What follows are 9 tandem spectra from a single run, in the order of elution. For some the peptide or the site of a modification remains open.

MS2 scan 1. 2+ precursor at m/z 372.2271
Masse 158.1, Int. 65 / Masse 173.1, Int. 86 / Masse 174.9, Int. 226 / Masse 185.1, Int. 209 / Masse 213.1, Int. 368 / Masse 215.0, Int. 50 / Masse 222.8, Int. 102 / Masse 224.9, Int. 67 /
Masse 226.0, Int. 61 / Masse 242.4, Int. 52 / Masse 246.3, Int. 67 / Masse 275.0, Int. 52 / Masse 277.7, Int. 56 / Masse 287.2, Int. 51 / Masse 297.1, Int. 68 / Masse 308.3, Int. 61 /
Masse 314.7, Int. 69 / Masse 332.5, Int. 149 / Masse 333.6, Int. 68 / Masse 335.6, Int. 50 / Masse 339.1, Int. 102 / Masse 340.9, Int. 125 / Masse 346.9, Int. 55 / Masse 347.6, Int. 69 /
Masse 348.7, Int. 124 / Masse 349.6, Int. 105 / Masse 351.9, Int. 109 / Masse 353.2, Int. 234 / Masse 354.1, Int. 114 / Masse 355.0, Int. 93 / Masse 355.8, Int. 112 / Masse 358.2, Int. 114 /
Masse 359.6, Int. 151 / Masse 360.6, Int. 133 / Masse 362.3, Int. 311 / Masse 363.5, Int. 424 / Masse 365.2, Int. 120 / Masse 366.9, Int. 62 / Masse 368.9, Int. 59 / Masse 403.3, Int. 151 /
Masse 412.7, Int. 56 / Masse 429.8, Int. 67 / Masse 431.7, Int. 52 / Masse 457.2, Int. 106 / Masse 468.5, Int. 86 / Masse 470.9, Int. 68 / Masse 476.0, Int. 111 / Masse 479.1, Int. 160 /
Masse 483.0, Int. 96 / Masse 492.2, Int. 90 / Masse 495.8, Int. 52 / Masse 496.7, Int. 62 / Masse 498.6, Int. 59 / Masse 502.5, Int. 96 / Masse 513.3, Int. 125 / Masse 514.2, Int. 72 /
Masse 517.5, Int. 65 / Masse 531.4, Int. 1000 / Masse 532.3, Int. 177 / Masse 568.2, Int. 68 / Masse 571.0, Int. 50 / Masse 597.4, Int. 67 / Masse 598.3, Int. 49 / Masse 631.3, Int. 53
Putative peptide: VIQAGQK
Estimated probability: 0.95
Elemental formula: C32H58N10O10
Cleavages seen: 3 of 6
Protein's organism: Homo sapiens
Observed mass: 742.440 Da
Marked peaks: 185.1 (a2) | 213.1 (b2) | 363.5 (p-H2O 2+) | 403.3 (y4) | 531.4 (y5) | 532.3 (y5 13C) | 597.4 (b6)

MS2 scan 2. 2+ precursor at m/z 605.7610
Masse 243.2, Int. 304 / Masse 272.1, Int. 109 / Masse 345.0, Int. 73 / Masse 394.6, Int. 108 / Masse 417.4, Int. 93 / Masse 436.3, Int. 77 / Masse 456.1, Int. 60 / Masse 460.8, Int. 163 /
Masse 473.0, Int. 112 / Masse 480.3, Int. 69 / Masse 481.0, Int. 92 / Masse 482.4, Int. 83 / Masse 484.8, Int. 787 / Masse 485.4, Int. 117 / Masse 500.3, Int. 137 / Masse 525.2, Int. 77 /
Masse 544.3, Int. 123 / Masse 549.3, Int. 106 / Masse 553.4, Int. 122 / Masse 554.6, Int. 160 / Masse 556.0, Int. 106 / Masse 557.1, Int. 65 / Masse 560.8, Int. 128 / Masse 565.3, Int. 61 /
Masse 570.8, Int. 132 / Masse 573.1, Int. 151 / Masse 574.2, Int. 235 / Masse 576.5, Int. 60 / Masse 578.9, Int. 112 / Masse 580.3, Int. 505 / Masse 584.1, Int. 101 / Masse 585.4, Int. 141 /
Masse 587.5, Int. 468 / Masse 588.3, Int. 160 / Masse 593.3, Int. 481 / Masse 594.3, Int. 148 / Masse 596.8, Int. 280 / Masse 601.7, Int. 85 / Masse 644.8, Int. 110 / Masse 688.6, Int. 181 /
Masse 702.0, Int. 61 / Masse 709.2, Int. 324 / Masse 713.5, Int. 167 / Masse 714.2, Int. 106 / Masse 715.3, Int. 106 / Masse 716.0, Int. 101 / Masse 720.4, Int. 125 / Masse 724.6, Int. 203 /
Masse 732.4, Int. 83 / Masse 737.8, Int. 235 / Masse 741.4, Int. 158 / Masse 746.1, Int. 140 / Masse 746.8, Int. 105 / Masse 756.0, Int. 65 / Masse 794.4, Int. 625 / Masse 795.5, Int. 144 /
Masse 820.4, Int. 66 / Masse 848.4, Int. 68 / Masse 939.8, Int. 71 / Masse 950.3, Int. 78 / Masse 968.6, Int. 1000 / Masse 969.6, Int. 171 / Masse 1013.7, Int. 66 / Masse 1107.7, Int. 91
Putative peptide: LEC[+71.0371]GGSAMEDK
Estimated probability: 0.90
Protein's organism: Homo sapiens
Observed mass: 1209.507 Da
Marked peaks: 243.2 (b2) | 417.4 (b3) | 484.8 (y9 2+) | 549.3 (y10 2+) | 593.3 (y5) | 594.3 (y5 13C) | 596.8 (p-H2O 2+) | 794.4 (y8) | 795.5 (y8 13C) | 820.4 (b8) | 950.3 (y9-H2O) | 968.6 (y9) | 969.6 (y9 13C)

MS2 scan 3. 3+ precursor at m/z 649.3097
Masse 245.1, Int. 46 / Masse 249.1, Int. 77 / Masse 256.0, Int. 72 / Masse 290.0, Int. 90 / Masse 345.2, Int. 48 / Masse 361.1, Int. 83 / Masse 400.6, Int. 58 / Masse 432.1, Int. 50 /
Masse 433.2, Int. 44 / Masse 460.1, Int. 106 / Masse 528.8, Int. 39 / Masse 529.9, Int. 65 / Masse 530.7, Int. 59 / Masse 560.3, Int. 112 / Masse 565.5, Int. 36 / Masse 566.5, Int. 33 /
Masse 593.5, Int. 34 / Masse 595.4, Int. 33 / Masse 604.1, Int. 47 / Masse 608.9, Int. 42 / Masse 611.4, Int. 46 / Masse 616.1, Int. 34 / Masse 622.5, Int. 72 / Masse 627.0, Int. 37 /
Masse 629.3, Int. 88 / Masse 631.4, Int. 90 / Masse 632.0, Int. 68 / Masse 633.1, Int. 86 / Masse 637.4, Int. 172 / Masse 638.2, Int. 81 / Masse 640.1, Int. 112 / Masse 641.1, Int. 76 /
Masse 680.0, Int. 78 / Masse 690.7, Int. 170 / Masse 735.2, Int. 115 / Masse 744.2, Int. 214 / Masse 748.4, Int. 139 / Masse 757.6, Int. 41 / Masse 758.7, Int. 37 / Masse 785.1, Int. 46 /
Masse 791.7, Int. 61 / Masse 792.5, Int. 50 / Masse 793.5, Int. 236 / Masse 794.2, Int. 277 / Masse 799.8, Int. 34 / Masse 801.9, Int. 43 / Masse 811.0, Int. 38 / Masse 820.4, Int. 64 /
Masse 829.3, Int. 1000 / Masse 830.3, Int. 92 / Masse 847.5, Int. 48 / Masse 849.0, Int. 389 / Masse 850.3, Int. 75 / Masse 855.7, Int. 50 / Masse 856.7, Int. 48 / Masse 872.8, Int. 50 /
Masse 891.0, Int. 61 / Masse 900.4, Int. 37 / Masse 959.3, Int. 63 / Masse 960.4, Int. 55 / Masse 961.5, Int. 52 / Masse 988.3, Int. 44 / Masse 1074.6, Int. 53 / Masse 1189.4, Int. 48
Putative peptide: DC[+71.0371]AVKPC[+71.0371]QSDEVPDGIK
Estimated probability: 0.90
Protein's organism: Homo sapiens
Observed mass: 1944.907 Da
Marked peaks: 290.0 (b2) | 361.1 (b3) | 460.1 (b4) | 560.3 (a5) | 595.4 (b10 2+) | 631.4 (y11 2+) | 680.0 (y12 2+) | 735.2 (y13-H2O 2+ or y13-NH3 2+) | 744.2 (y13 2+) | 793.5 (y14 2+) | 829.3 (y15 2+) | 900.4 (b16 2+) | 959.3 (y9) | 1074.6 (b9) | 1189.4 (b10)

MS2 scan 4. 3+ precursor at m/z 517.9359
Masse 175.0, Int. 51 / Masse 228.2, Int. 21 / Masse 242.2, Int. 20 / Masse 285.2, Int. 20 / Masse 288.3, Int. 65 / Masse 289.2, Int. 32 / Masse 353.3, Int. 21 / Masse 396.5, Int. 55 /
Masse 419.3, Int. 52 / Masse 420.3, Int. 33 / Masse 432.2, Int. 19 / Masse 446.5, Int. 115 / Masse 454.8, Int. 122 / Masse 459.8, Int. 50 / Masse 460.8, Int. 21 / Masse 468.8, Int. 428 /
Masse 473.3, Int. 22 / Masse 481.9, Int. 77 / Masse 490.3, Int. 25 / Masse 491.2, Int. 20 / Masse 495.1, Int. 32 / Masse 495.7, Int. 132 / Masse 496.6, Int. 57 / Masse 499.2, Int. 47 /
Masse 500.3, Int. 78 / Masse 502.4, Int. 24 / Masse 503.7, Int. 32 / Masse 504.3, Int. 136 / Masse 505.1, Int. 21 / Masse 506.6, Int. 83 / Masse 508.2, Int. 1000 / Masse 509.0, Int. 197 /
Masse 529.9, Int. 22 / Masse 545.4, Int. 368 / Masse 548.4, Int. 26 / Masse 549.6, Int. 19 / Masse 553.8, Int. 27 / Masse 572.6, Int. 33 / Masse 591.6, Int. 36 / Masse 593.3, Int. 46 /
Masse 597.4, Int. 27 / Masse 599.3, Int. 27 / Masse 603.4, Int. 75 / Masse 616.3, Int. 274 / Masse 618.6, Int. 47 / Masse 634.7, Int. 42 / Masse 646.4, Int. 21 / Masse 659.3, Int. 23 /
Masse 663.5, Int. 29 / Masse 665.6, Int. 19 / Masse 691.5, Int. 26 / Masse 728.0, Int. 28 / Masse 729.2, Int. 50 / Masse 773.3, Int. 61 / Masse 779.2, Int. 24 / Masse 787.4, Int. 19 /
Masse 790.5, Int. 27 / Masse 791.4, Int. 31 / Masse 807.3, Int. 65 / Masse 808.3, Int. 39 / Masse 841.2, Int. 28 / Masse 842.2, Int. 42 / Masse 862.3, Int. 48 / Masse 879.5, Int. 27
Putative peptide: KIENC[+71.0371]NYAVELGK
Estimated probability: 0.45
Competing matches: KLENC[+71.0371]NYAVELGK, 0.45
These differ only by I and L, which have the same mass.
Observed mass: 1550.786 Da
Marked peaks for the leading candidate: 242.2 (b2) | 446.5 (y4) | 468.8 (b7 2+) | 504.3 (b8 2+) | 545.4 (y5) | 616.3 (y6) | 659.3 (b5) | 773.3 (b6)

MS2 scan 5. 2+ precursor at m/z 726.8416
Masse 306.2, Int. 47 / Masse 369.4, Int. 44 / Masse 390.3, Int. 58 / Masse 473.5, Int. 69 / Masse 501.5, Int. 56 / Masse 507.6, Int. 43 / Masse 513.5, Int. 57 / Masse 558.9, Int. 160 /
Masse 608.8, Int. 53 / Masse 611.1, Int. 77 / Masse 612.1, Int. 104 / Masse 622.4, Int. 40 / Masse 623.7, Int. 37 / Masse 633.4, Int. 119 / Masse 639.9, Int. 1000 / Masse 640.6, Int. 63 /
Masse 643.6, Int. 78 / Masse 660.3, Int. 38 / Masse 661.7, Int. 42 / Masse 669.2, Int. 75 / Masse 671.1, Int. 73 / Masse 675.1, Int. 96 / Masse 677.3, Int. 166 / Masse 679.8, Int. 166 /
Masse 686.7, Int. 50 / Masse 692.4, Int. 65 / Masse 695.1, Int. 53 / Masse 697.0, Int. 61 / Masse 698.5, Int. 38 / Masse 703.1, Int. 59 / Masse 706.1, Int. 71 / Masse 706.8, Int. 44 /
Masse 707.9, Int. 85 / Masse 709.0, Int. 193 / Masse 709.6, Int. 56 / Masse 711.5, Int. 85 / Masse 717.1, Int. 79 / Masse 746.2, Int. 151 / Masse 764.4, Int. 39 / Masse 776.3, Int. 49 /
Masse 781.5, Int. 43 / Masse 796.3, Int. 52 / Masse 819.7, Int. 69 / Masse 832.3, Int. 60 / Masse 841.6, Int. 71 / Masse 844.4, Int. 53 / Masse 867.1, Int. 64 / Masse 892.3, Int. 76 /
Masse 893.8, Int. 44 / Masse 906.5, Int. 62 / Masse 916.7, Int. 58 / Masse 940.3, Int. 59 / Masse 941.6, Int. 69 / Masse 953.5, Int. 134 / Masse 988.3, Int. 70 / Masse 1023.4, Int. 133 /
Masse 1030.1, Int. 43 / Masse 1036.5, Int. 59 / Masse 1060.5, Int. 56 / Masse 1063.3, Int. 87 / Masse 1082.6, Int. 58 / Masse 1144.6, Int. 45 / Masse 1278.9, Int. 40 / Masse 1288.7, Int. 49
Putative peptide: SSPVEFEC[+71.0371]INEK
Estimated probability: 0.90
Protein's organism: Homo sapiens
Observed mass: 1451.669 Da
Marked peaks: 390.3 (y3) | 639.9 (y10 2+) | 660.3 (y5-NH3) | 677.3 (y5) | 776.3 (b7) | 953.5 (y7) | 1063.3 (b9) | 1082.6 (y8)

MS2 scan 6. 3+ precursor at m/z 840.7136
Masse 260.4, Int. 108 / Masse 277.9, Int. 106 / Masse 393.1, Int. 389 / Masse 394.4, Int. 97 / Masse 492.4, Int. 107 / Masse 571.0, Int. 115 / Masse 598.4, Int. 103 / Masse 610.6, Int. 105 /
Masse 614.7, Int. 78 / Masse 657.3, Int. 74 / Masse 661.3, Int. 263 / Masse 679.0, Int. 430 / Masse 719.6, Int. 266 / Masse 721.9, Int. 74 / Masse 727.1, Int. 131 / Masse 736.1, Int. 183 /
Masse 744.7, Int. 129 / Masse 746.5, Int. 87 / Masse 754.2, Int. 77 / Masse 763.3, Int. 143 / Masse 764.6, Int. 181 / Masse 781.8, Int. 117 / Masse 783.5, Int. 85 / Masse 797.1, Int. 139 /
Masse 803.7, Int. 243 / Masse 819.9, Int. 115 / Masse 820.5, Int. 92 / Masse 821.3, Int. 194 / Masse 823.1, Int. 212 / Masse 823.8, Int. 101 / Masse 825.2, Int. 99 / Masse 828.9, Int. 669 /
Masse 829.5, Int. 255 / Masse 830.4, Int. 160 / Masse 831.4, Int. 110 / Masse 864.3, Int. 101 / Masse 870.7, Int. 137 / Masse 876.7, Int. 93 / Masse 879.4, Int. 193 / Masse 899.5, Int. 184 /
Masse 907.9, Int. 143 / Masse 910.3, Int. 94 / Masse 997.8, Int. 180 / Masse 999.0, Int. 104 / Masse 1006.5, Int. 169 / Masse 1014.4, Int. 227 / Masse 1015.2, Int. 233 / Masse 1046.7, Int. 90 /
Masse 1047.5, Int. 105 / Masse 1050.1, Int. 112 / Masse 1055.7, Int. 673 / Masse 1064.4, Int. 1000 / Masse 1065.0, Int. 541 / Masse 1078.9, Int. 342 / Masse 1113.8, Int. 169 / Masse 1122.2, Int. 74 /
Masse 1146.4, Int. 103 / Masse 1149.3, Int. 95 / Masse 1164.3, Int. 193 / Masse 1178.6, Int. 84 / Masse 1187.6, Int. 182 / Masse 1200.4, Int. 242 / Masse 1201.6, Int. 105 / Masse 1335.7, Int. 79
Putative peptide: HTQENC[+71.0371]ETWGVNGETGTLVDMK
Estimated probability: 0.90
Protein's organism: Homo sapiens
Observed mass: 2519.119 Da
Marked peaks: 277.9 (y2) | 393.1 (y3) | 492.4 (y4) | 661.3 (y13 2+) | 679.0 (b11 2+) | 736.1 (b12 2+) | 754.2 (y14 2+) | 763.3 (y7) | 764.6 (b13 2+) | 819.9 (b14-H2O 2+) | 828.9 (b14 2+) | 864.3 (y8) | 879.4 (b15 2+) | 907.9 (b16 2+) | 1014.4 (b8) | 1015.2 (b18 2+) | 1055.7 (b19-H2O 2+) | 1064.4 (b19 2+) | 1122.2 (b20 2+) | 1178.6 (b21-H2O 2+) | 1187.6 (b21 2+) | 1200.4 (b9) | 1201.6 (b9 13C)

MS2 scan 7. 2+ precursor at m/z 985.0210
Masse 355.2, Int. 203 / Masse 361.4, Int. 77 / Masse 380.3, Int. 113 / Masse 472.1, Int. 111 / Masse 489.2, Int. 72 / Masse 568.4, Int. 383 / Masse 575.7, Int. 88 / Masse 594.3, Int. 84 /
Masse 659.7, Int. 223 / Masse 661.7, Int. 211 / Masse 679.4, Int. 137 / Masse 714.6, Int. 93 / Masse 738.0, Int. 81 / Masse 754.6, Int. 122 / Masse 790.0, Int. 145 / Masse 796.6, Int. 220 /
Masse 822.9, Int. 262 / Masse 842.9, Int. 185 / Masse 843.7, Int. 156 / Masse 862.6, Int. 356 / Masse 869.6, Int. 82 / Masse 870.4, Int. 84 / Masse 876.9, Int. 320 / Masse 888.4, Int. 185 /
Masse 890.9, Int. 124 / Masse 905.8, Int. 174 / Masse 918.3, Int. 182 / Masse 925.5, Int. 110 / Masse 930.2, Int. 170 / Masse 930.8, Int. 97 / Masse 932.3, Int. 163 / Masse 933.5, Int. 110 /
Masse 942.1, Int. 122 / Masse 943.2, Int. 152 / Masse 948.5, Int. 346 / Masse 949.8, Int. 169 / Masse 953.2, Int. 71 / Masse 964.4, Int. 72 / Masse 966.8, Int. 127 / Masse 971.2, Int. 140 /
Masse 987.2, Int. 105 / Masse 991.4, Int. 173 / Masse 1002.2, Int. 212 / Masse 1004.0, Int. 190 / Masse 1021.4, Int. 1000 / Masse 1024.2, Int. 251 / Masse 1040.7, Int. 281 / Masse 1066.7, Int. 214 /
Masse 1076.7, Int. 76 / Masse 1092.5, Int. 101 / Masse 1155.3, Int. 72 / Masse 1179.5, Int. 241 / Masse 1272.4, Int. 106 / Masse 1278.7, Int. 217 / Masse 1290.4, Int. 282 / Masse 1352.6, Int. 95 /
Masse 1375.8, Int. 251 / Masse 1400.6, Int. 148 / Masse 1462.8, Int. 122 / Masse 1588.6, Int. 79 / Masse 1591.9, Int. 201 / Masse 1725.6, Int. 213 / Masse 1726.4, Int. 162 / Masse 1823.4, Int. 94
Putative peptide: TYITDPVSAPC[+71.0371]APPLQPK
Estimated probability: 0.90
Protein's organism: Homo sapiens
Observed mass: 1968.027 Da
Marked peaks: 355.2 (y3-NH3) | 594.3 (b5) | 679.4 (y6) | 796.6 (y15 2+) | 948.5 (b9) | 1021.4 (y9) | 1092.5 (y10) | 1179.5 (y11) | 1272.4 (b12-H2O) | 1278.7 (y12) | 1290.4 (b12) | 1375.8 (y13) | 1591.9 (y15)

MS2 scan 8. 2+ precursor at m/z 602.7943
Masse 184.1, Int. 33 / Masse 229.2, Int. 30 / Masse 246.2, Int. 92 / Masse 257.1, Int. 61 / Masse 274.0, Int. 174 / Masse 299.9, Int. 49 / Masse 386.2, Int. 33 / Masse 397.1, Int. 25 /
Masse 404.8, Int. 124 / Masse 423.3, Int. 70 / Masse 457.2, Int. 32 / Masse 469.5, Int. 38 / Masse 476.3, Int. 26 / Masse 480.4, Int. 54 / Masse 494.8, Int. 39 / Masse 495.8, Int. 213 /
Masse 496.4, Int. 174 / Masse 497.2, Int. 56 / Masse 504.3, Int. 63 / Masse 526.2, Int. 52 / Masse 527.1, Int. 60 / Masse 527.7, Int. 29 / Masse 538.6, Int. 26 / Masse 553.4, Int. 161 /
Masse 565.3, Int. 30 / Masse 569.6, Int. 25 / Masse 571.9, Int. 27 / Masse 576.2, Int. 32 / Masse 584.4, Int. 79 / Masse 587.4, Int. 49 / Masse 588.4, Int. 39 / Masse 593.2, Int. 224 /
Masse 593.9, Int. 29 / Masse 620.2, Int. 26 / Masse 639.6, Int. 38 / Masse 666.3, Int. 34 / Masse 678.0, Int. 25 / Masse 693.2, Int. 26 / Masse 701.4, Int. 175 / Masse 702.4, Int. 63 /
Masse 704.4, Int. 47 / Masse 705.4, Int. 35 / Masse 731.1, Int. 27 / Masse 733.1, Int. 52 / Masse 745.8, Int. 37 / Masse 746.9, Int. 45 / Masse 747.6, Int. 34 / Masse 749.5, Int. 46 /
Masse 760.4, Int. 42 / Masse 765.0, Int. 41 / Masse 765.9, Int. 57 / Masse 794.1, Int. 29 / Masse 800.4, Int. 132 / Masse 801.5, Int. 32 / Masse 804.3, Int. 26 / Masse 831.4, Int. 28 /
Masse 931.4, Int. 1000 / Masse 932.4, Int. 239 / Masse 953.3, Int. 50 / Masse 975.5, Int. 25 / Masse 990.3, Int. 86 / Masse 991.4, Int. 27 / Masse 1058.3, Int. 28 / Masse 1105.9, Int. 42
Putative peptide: VC[+71.0371]MVYDLYK
Estimated probability: 0.90
Protein's organism: Homo sapiens
Observed mass: 1203.574 Da
Marked peaks: 246.2 (a2) | 274.0 (b2) | 423.3 (y3) | 504.3 (b4) | 553.4 (y8 2+) | 701.4 (y5) | 702.4 (y5 13C) | 800.4 (y6) | 801.5 (y6 13C) | 931.4 (y7) | 932.4 (y7 13C)

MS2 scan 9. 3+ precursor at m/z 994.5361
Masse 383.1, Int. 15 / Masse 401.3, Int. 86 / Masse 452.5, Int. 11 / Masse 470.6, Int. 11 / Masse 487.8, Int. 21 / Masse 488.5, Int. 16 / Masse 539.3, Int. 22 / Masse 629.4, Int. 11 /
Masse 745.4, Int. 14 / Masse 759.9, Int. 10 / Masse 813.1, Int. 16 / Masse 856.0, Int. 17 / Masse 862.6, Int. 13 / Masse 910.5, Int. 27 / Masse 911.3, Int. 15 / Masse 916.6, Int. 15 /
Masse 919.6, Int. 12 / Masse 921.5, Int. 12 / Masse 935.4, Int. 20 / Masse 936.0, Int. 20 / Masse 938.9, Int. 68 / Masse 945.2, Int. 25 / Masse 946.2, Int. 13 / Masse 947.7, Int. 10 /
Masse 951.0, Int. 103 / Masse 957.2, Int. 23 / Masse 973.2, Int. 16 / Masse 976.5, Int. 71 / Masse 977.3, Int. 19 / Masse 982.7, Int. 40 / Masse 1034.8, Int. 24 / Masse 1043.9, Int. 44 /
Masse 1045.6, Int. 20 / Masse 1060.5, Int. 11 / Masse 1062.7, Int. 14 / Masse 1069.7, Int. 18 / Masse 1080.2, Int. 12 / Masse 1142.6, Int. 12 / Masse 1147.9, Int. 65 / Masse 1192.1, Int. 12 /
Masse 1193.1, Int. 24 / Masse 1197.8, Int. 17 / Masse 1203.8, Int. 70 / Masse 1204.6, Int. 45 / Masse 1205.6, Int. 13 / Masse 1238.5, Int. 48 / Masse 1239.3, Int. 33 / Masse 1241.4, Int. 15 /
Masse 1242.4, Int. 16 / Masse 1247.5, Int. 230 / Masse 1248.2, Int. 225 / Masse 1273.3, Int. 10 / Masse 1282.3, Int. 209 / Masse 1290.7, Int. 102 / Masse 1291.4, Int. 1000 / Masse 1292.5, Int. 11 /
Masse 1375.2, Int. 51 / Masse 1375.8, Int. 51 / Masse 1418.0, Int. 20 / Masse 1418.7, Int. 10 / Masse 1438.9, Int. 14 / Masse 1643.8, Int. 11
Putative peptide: not identified
Observed mass: 2980.586 Da

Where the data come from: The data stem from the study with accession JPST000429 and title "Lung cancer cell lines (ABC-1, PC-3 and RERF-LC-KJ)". Biological source: Homo sapiens. Protease used: trypsin. Instrument: LTQ Orbitrap, CID. MS2 resolution: low (0.5 m/z tolerance).